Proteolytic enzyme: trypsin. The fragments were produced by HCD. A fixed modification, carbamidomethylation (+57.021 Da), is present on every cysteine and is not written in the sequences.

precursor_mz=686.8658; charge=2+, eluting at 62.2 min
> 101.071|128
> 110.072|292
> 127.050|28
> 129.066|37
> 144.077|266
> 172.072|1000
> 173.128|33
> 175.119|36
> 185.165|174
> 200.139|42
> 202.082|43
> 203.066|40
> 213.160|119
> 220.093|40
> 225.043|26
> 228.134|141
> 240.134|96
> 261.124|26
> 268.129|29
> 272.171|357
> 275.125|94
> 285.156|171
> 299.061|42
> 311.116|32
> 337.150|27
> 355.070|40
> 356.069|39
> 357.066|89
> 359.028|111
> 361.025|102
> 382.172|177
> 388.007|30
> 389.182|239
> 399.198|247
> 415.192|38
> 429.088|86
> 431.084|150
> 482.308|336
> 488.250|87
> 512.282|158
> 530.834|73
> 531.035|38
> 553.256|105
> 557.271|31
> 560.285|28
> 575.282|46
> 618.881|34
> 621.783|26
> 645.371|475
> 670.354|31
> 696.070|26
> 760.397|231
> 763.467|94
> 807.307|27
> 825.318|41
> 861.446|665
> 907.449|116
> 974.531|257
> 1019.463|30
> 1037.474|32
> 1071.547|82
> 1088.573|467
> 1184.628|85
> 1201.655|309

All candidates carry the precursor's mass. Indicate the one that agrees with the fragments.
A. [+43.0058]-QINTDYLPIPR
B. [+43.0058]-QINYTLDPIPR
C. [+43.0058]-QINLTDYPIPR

Best fit: C
Matched ions (b and y): 9 for A, 9 for B and 13 for C.

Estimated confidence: 99%
Peak labels: 101.071: imm. Q | 144.077: a1 | 172.072: b1 | 175.119: y1 | 200.139: int(IN-CO) | 228.134: int(IN) | 261.124: int(YP) | 268.129: b2-NH3 | 272.171: y2 | 285.156: b2 | 382.172: b3-NH3 | 399.198: b3 | 482.308: y4 | 512.282: b4 | 645.371: y5 | 760.397: y6 | 861.446: y7 | 974.531: y8 | 1071.547: y9-NH3 | 1088.573: y9 | 1184.628: y10-NH3 | 1201.655: y10